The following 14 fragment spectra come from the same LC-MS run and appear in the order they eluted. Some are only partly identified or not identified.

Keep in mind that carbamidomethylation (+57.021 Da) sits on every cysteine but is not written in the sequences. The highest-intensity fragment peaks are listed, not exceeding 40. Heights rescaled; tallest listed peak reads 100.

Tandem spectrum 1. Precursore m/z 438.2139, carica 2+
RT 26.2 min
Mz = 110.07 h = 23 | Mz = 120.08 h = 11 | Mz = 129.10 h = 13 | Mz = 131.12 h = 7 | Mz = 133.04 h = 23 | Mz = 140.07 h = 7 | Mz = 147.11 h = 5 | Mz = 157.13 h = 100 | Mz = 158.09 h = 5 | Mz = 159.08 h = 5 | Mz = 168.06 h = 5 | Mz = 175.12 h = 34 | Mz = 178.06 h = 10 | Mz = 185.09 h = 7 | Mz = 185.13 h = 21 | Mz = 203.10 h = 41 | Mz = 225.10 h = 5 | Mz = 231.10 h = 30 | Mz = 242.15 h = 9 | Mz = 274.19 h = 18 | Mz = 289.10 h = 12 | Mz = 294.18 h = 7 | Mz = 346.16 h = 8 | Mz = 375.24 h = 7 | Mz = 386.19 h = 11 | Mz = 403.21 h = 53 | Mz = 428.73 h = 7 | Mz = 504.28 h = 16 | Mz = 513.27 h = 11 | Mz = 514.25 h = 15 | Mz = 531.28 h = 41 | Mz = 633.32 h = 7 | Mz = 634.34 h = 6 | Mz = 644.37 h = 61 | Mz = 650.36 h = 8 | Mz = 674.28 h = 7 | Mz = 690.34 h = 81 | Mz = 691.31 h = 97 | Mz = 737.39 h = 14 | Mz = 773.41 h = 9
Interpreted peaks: 133.04 -> C(cam) immonium, 157.13 -> a2, 158.09 -> y1-17, 175.12 -> y1, 185.13 -> b2, 289.10 -> int CQ, 346.16 -> y5^2, 386.19 -> y3-17, 403.21 -> y3, 514.25 -> y4-17, 531.28 -> y4, 674.28 -> y5-17, 691.31 -> y5
Peptide call: ALCQPMR, near certain, 99%
Modified residues: only the fixed ones
Cleavages seen: 4 of 6
Stretches of unproven order: A1-L2, P5-M6

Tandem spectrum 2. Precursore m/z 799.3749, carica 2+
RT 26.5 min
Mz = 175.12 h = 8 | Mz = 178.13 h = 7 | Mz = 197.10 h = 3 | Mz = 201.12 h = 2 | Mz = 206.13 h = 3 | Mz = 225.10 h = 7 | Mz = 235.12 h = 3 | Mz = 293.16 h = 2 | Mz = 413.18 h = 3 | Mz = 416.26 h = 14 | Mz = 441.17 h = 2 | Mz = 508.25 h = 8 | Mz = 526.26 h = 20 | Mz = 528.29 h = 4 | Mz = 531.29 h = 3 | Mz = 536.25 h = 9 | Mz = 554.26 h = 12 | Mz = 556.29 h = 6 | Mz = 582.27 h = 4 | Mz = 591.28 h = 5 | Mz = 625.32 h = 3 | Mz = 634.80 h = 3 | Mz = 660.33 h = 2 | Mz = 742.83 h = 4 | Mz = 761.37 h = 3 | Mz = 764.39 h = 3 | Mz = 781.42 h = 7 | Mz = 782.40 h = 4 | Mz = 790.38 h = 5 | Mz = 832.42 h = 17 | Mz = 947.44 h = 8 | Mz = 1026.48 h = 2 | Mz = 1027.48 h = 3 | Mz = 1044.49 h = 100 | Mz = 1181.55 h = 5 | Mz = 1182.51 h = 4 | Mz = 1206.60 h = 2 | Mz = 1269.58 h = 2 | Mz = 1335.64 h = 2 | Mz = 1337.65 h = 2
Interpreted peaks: 175.12 -> y1, 197.10 -> int SH-28, 201.12 -> b2, 225.10 -> int SH, 235.12 -> int HP, 416.26 -> y3, 441.17 -> int SESH, 526.26 -> a5, 531.29 -> y4, 536.25 -> b5-18, 554.26 -> b5, 582.27 -> y10-18^2, 591.28 -> y10^2, 634.80 -> y11^2, 660.33 -> y5, 742.83 -> y13^2, 761.37 -> y6, 790.38 -> precursor-18^2, 832.42 -> y7, 947.44 -> y8, 1026.48 -> y9-18, 1027.48 -> y9-18 isotope, 1044.49 -> y9, 1181.55 -> y10
Peptide call: LSESHPDATEDLQR, near certain, 99%
Modified residues: none
Cleavages seen: 12 of 13
Stretches of unproven order: L12-Q13

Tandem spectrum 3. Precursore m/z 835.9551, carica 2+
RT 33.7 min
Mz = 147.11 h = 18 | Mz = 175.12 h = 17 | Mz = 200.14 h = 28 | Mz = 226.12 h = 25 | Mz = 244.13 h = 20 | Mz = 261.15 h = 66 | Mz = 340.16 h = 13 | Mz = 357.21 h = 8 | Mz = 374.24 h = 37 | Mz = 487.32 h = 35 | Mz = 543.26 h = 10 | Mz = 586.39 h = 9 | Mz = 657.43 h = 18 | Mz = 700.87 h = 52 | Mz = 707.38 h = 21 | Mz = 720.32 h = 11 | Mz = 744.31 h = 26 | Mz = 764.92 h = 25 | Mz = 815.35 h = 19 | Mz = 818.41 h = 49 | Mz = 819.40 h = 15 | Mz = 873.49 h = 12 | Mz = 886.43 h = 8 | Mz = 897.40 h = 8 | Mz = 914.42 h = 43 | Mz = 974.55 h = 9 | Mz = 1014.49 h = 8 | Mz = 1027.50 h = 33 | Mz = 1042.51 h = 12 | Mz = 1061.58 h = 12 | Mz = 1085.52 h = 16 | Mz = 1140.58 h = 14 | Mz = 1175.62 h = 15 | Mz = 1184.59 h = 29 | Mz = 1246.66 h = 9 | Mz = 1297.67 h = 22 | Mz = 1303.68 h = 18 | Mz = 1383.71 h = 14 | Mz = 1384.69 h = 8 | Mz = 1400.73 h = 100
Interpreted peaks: 147.11 -> y1, 200.14 -> int AK, 226.12 -> int PGA, 244.13 -> y2-17, 261.15 -> y2, 340.16 -> int PGAN, 357.21 -> y3-17, 374.24 -> y3, 487.32 -> y4, 543.26 -> b12^2, 586.39 -> y5, 657.43 -> y6, 700.87 -> y14^2, 764.92 -> y15^2, 974.55 -> y9, 1061.58 -> y10, 1085.52 -> b12, 1175.62 -> y11, 1184.59 -> b13, 1246.66 -> y12, 1297.67 -> b14, 1303.68 -> y13, 1383.71 -> y14-17, 1400.73 -> y14
Peptide call: AAKPGANSTTDAVLLNK, near certain, 99%
Modified residues: none
Cleavages seen: 13 of 16
Stretches of unproven order: T9-D11

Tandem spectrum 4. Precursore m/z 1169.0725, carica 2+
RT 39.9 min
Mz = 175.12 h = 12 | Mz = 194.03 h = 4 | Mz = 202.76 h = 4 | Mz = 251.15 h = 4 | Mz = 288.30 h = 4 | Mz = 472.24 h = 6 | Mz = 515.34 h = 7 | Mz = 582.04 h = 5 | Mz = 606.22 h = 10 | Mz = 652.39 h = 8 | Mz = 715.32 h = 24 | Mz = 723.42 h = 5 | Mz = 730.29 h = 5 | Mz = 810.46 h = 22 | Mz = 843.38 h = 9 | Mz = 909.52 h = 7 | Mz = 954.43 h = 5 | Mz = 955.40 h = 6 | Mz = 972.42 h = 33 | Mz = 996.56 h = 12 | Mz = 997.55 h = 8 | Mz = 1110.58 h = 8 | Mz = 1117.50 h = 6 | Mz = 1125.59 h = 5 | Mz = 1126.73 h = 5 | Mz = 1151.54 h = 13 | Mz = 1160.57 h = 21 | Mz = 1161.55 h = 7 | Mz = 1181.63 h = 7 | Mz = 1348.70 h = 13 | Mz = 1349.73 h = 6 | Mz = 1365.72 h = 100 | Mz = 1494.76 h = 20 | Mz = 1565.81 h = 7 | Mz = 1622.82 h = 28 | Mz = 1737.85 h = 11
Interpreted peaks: 175.12 -> y1, 472.24 -> b4, 515.34 -> y4, 652.39 -> y5, 715.32 -> b6, 723.42 -> y6, 810.46 -> y7, 843.38 -> b8, 909.52 -> y8, 954.43 -> b9-18, 955.40 -> b9-17, 972.42 -> b9, 996.56 -> y9, 1110.58 -> y10, 1160.57 -> precursor-17^2, 1181.63 -> y11, 1348.70 -> y13-17, 1365.72 -> y13, 1494.76 -> y14, 1565.81 -> y15, 1622.82 -> y16, 1737.85 -> y17
Peptide call: LKDDQDGAEPSANSVSAHNLLR, near certain, 99%
Modified residues: none
Cleavages seen: 15 of 21
Stretches of unproven order: L1-D4, P10-S11, N19-L21

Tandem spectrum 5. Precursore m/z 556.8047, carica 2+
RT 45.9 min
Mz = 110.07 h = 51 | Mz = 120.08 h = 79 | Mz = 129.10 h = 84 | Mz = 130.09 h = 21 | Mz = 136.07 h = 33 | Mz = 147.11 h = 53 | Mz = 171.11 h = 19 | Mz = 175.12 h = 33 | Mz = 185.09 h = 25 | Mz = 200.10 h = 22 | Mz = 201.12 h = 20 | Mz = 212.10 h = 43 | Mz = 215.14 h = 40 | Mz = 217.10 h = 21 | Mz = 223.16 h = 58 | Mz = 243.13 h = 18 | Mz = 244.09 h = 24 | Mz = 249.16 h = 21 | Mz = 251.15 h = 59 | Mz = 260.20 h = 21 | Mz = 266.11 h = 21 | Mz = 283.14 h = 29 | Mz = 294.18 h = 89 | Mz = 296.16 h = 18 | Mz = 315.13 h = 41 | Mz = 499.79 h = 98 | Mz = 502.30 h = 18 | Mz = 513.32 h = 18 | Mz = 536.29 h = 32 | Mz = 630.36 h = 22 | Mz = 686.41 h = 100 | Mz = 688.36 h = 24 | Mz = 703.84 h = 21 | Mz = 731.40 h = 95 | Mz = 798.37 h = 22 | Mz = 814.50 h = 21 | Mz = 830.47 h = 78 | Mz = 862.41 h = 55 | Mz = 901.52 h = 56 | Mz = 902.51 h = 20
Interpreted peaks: 175.12 -> y1, 212.10 -> b2, 266.11 -> b3-17, 283.14 -> b3, 502.30 -> y4, 630.36 -> y5, 731.40 -> y6, 830.47 -> y7, 901.52 -> y8
Peptide call: NPAVTQLVDR, near certain, 99%
Modified residues: none
Cleavages seen: 6 of 9
Stretches of unproven order: N1-P2, L7-D9

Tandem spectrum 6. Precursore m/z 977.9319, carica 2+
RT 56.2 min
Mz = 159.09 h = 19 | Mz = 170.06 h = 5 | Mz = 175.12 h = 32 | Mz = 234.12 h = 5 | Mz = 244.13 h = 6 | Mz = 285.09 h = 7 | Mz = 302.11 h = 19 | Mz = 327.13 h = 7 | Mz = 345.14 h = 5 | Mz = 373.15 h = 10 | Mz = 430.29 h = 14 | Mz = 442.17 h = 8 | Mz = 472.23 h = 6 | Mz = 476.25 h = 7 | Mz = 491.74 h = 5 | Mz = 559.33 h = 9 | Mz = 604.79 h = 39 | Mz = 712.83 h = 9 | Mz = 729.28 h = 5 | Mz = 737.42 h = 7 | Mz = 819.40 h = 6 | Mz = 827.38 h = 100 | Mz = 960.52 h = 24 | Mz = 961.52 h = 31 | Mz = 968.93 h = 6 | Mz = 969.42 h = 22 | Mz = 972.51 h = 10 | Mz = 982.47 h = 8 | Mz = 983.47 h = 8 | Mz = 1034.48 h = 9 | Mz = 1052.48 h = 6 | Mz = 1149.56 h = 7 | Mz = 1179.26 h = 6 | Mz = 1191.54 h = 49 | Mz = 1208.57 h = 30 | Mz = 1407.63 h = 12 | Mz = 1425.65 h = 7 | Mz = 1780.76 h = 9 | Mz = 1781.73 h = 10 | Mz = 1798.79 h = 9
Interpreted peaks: 159.09 -> W immonium, 175.12 -> y1, 302.11 -> b2, 373.15 -> b3, 430.29 -> y3, 442.17 -> b4-18, 559.33 -> y4, 604.79 -> y9^2, 712.83 -> y11^2, 729.28 -> b7-18, 827.38 -> y14^2, 968.93 -> precursor-18^2, 969.42 -> precursor-17^2, 982.47 -> y7, 983.47 -> y7 isotope, 1191.54 -> y9-17, 1208.57 -> y9, 1407.63 -> y11-17, 1780.76 -> b15
Peptide call: WDASASEPEYMEEVRR, near certain, 99%
Modified residues: none
Cleavages seen: 8 of 15
Stretches of unproven order: W1-D2, S4-A5, S6-E7, P8-E9, Y10-E12, V14-R15

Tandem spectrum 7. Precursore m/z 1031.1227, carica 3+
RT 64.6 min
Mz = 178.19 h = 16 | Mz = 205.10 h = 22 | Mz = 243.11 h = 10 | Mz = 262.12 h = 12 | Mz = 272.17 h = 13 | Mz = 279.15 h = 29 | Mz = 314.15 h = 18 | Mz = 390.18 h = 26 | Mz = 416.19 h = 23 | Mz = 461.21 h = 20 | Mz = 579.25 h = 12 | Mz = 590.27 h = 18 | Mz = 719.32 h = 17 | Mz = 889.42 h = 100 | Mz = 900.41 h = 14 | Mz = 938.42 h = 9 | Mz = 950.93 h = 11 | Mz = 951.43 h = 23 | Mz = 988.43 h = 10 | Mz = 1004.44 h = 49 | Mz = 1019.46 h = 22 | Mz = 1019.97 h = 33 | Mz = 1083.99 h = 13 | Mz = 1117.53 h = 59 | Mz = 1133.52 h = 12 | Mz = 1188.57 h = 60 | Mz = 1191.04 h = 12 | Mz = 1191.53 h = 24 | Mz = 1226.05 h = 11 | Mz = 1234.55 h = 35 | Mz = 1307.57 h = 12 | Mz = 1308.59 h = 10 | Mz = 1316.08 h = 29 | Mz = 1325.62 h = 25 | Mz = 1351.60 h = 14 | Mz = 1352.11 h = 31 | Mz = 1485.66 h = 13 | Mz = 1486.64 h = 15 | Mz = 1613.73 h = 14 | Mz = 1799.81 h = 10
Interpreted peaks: 205.10 -> b2, 243.11 -> int GGQ, 262.12 -> b3, 272.17 -> y2, 314.15 -> int GGQA, 390.18 -> b4, 461.21 -> b5, 590.27 -> y5, 719.32 -> y6, 889.42 -> y8, 900.41 -> y16^2, 950.93 -> y17^2, 951.43 -> y17^2 isotope, 1004.44 -> y9, 1019.46 -> y18^2, 1019.97 -> y18^2 isotope, 1083.99 -> y19^2, 1117.53 -> y10, 1133.52 -> y20^2, 1188.57 -> y11, 1191.04 -> y21^2, 1234.55 -> y22^2, 1307.57 -> y23-17^2, 1308.59 -> y12-17, 1316.08 -> y23^2, 1325.62 -> y12, 1351.60 -> y24^2, 1352.11 -> y24^2 isotope, 1485.66 -> y13, 1799.81 -> y16
Peptide call: FGGQAYSDVEHTSVQCHALDGIECASPR, near certain, 99%
Modified residues: only the fixed ones
Cleavages seen: 20 of 27
Stretches of unproven order: F1-G2, S13-Q15, G21-I22, C24-S26, P27-R28

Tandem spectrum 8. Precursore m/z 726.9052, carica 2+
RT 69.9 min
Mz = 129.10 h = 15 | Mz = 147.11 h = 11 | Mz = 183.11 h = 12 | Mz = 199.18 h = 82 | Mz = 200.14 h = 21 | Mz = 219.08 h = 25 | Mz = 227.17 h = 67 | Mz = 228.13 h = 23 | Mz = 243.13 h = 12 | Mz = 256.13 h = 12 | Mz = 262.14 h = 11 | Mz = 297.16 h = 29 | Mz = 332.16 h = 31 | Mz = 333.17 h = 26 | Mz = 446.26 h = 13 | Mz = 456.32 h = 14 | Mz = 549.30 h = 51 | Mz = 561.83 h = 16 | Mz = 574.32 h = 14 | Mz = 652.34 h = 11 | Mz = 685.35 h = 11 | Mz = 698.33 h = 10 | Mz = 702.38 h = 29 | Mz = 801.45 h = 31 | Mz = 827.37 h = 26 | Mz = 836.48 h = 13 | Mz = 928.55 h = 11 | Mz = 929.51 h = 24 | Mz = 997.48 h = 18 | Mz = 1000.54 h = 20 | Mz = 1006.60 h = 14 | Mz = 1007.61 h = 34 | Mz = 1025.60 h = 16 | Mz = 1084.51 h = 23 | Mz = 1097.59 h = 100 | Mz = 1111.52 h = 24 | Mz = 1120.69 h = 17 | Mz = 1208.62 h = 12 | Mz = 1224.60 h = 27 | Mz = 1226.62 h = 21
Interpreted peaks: 129.10 -> y1-18, 147.11 -> y1, 199.18 -> a2, 200.14 -> int QV-28, 227.17 -> b2, 228.13 -> int QV, 243.13 -> int LE, 262.14 -> y2, 297.16 -> int PAQ, 333.17 -> y3, 446.26 -> y4, 549.30 -> y10^2, 574.32 -> y5, 652.34 -> int PAQVQQ, 685.35 -> y6-17, 702.38 -> y6, 801.45 -> y7, 929.51 -> y8, 1000.54 -> y9, 1097.59 -> y10, 1208.62 -> y11-18
Peptide call: LLEPAQVQQLADK, near certain, 99%
Modified residues: none
Cleavages seen: 11 of 12
Stretches of unproven order: none

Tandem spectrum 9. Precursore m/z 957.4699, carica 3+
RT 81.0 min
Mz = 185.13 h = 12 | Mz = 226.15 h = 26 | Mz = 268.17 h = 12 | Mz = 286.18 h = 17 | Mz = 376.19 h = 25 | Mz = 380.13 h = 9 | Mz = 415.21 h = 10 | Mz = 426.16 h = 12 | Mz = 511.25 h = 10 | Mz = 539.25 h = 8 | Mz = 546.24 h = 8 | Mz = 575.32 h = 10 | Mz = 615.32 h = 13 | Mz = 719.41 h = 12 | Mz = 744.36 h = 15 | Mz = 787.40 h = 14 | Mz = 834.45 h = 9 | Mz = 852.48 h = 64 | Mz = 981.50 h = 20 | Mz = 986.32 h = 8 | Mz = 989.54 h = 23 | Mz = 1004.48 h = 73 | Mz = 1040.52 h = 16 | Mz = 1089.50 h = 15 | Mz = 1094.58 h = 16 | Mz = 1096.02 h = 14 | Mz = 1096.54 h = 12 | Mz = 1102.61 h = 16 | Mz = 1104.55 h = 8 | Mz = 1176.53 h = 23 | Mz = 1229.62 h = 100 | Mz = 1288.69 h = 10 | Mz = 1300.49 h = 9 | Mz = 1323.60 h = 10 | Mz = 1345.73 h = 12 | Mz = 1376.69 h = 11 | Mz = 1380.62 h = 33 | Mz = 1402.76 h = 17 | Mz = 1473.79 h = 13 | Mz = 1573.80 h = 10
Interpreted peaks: 185.13 -> b2, 268.17 -> b3-18, 286.18 -> b3, 380.13 -> int TMM(ox), 415.21 -> y3, 546.24 -> b5-18, 575.32 -> int PLNLH, 852.48 -> y7, 989.54 -> y8, 1040.52 -> y19^2, 1096.02 -> y20-17^2, 1102.61 -> y9, 1104.55 -> y20^2, 1345.73 -> y12, 1402.76 -> y13, 1473.79 -> y14
Peptide call: LATMM(ox)VQGQEYEAGGSVIHPLNLHMK, toss-up, 55% or LATM(ox)MVQGQEYEAGGSVIHPLNLHMK, long shot, 30%
Likely interfering peptide: LFDYFPKPYPNSEAAR (2+, m/z 957.97): 376.19 -> b3, 744.36 -> y7, 1004.48 -> y9, 1229.62 -> y11, 1376.69 -> y12

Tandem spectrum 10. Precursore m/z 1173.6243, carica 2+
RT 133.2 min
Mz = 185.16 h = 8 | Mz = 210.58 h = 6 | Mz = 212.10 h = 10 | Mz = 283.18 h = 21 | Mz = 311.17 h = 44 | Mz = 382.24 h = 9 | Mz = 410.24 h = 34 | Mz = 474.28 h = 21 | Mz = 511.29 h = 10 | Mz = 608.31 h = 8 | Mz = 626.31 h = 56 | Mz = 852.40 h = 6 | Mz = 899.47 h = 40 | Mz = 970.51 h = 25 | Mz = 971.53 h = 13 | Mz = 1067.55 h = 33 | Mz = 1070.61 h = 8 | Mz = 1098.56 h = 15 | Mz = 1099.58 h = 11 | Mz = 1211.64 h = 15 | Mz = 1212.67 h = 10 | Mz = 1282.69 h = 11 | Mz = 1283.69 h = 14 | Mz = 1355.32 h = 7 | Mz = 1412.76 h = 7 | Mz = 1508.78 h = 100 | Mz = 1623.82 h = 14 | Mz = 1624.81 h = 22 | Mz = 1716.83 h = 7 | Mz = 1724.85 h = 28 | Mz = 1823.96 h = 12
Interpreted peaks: 185.16 -> a2, 212.10 -> int PN, 311.17 -> int PNV, 410.24 -> int LQAP, 474.28 -> y3, 511.29 -> int PGGVVT, 899.47 -> y7, 970.51 -> y8, 1067.55 -> y20^2, 1098.56 -> y9, 1211.64 -> y10, 1282.69 -> y11, 1283.69 -> y11 isotope, 1508.78 -> y13, 1623.82 -> y14, 1724.85 -> y15
Peptide call: IVPGGVVTDPEALQAPNVDWLR, near certain, 99%
Modified residues: none
Cleavages seen: 10 of 21
Stretches of unproven order: I1-V2, P3-V7, P10-E11, P16-D19, W20-R22

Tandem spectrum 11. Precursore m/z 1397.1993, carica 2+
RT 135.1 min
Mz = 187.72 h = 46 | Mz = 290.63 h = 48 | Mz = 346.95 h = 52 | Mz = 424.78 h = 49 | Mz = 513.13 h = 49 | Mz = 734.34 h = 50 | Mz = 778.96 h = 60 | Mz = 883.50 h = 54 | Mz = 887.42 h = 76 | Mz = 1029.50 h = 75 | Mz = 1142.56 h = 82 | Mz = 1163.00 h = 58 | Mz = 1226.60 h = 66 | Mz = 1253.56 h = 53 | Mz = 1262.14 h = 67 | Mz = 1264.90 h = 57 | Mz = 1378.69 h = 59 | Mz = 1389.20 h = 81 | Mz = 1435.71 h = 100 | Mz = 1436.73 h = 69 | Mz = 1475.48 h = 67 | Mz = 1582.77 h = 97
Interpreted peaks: 887.42 -> y8, 1029.50 -> y10, 1142.56 -> y11, 1378.69 -> y13, 1435.71 -> y14, 1582.77 -> y15
Peptide call: ATVAPEDVSEVIFGHVLAAGCGQNPVR, toss-up, 60%

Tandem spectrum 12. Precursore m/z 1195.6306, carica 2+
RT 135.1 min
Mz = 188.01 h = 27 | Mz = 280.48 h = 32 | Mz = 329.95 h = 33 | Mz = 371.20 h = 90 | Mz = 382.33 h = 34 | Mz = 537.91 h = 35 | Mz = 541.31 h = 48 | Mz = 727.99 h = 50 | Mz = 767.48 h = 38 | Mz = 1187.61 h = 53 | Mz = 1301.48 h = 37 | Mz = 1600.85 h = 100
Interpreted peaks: 371.20 -> y3, 541.31 -> y5, 767.48 -> y7, 1600.85 -> y14
Peptide call: SVLQNTFPHANIWDILGIHSK, toss-up, 60%

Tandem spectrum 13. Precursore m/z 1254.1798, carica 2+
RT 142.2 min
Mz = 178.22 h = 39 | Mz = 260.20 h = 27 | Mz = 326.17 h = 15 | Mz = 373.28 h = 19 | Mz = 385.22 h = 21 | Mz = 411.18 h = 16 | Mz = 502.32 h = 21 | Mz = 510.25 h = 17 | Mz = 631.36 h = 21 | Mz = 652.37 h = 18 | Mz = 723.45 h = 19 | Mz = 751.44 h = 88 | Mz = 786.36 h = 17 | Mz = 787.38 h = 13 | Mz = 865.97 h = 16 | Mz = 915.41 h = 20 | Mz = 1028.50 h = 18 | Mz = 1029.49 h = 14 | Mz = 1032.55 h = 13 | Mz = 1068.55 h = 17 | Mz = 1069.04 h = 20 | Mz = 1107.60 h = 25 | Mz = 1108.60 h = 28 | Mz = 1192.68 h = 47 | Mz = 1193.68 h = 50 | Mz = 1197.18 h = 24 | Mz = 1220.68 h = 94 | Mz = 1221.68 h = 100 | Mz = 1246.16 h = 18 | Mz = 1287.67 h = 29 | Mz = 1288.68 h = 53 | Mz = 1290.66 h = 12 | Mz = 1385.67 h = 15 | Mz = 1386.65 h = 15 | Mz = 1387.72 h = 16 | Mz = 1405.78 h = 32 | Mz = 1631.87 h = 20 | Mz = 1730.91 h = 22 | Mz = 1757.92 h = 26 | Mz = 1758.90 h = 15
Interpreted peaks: 260.20 -> y2, 326.17 -> int PEV, 373.28 -> y3, 385.22 -> b3, 411.18 -> int PSPE, 502.32 -> y4, 510.25 -> int PSPEV, 631.36 -> y5, 652.37 -> b6, 723.45 -> a7, 751.44 -> b7, 1107.60 -> b10, 1108.60 -> b10 isotope, 1192.68 -> a11, 1193.68 -> a11 isotope, 1220.68 -> b11, 1221.68 -> b11 isotope, 1287.67 -> y11
Peptide call: DRIPGIVPMQIPSPEVFEELIK, very likely, 90%
Modified residues: none
Cleavages seen: 9 of 21
Stretches of unproven order: D1-I3, P4-I6, P8-Q10, P12-F17, I21-K22

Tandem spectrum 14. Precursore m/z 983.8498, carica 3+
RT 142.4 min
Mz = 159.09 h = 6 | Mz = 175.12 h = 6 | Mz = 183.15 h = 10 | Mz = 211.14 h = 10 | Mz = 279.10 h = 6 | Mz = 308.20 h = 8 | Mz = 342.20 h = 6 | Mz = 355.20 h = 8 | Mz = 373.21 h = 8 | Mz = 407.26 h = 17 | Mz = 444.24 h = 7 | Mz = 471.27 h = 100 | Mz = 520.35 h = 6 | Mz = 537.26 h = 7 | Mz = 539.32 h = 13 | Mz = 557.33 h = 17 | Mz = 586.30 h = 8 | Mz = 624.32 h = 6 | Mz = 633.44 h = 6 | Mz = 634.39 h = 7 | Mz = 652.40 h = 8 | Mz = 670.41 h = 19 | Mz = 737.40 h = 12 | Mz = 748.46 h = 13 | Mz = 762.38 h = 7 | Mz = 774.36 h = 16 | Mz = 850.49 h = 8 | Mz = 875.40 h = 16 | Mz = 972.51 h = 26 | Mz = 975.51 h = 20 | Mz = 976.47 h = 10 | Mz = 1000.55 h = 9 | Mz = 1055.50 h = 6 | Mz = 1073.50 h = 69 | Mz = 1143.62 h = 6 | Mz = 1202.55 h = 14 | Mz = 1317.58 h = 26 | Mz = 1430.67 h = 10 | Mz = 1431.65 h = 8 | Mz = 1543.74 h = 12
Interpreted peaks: 175.12 -> y1, 183.15 -> int PL-28, 211.14 -> int PL, 308.20 -> int PPL, 342.20 -> int LLD, 355.20 -> b4-18, 373.21 -> b4, 407.26 -> int PPLV, 471.27 -> y4, 520.35 -> int PPLVL, 537.26 -> y10^2, 539.32 -> b6-18, 557.33 -> b6, 586.30 -> y5, 633.44 -> int PPLVLL, 652.40 -> b7-18, 670.41 -> b7, 774.36 -> y7, 875.40 -> y8, 975.51 -> y18^2, 1000.55 -> b10, 1073.50 -> y10, 1202.55 -> y11, 1317.58 -> y12, 1430.67 -> y13, 1543.74 -> y14
Peptide call: LSTAIALIGCPPLVLLDEPTTGMDPQAR, near certain, 99%
Modified residues: only the fixed ones
Cleavages seen: 14 of 27
Stretches of unproven order: L1-A4, I5-A6, I8-C10, P11-V14, P19-T20, G22-M23, P25-A27

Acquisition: The sample originates from Homo sapiens. Recorded for this sample: material: retinal pigment epithelium, organelle-enriched fraction; clinical group: early AMD (Minnesota Grading System stage 2). Protease: trypsin. The experiment used Orbitrap Fusion Lumos as its mass spectrometer.